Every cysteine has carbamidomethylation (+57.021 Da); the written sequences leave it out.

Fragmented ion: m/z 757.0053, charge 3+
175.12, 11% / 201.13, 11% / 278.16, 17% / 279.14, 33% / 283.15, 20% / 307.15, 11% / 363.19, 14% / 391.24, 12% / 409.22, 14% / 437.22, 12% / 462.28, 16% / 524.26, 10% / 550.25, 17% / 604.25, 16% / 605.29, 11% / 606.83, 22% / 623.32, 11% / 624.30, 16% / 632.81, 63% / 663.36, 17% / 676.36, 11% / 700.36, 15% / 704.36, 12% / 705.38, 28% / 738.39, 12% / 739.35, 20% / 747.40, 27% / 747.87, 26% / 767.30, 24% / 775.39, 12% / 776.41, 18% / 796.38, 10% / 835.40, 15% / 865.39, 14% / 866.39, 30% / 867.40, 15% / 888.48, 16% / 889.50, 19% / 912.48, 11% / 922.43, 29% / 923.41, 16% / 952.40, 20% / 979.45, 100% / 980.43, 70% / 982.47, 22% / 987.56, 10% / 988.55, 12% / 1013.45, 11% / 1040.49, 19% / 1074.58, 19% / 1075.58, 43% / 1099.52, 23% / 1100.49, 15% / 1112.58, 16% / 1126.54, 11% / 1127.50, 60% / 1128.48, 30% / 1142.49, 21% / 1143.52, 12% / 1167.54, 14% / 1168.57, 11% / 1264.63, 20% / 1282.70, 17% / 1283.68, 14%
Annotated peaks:
y2	278.16
y3	391.24
y4	462.28
y6	705.38
y7	865.39
y8	922.43
y9	979.45
y10	1142.49
b5	604.25
b6	767.30
b7	866.39
b8	923.41
b9	980.43
b10	1127.50
Possible identities:
1. SSEYHYVGGFYGGCNEALMK [very likely]
Calculated mass: 2267.9616 Da | Intensity explained: 34% | Cleavages seen: 13 of 19 | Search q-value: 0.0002 | Measured neutral mass: 2267.994 Da | Residues the ladder does not order: S1-H5, N15-E16, M19-K20

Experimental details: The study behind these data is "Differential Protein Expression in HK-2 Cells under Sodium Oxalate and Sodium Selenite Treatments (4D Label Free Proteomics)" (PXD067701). Species sampled: Homo sapiens. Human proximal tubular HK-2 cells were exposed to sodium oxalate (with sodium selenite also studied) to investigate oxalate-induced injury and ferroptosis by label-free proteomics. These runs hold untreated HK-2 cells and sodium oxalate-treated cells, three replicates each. Sample conditions: strain: HK-2; material: cells. The proteins were cleaved with trypsin. Which instrument and fragmentation? Q Exactive and HCD.